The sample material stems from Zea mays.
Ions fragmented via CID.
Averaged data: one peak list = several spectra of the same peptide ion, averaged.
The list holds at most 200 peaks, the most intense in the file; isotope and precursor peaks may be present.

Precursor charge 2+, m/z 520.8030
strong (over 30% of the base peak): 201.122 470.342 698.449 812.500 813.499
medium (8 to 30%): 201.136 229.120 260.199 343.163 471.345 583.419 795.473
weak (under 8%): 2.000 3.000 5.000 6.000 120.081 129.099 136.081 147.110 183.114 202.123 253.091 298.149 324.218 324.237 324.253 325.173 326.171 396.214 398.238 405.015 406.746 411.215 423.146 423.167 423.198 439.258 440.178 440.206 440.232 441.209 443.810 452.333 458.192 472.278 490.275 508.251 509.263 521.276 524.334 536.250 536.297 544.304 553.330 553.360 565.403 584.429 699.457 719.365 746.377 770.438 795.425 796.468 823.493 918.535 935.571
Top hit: DLNDLPLLK (prob. 0.99)
Mods: none
Chemical formula: C47H81N11O15
Bond coverage: 6 of 8
Explained peaks: 147.110: y1, 201.122: a2, 202.123: a2 isotope, 229.120: b2, 260.199: y2, 326.171: int. DLP, 343.163: b3, 398.238: y7-NH3++, 406.746: y7++, 439.258: int. DLPL, 440.178: b4-H2O, 452.333: y4-H2O, 458.192: b4, 470.342: y4, 471.345: y4 isotope, 583.419: y5, 584.429: y5 isotope, 698.449: y6, 699.457: y6 isotope, 795.473: y7-NH3, 796.468: y7-NH3 isotope, 812.500: y7, 813.499: y7 isotope